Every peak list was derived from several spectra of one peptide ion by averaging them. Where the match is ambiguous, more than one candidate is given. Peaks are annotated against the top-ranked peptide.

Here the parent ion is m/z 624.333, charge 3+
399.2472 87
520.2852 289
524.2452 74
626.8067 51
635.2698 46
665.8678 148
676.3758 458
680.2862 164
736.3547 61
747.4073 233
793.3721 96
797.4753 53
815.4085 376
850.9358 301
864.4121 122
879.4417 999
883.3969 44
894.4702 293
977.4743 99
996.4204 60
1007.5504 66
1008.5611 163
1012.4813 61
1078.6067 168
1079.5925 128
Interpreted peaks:
520.29: y4
676.38: y6 +GV
747.41: y7 +A
894.47: y8 +F
1007.55: y9 +L
1078.61: y10 +A
815.41: y15 2+
850.94: y16 2+ +A
879.44: y17 2+ +G
793.37: b8
864.41: b9 +A
977.47: b10 +L
626.81: b13 2+ +FAG
1079.59: y10 isotope
Call: LGAGEDLHALFAGVLTMR (confident)
Elemental formula: C83H135N23O24S
Monoisotopic mass: 1869.9771 Da
Intensity explained: 79%
Cleavages seen: 10 of 17

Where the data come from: The analysed material came from Zea mays. Tandem mass spectra were obtained by CID.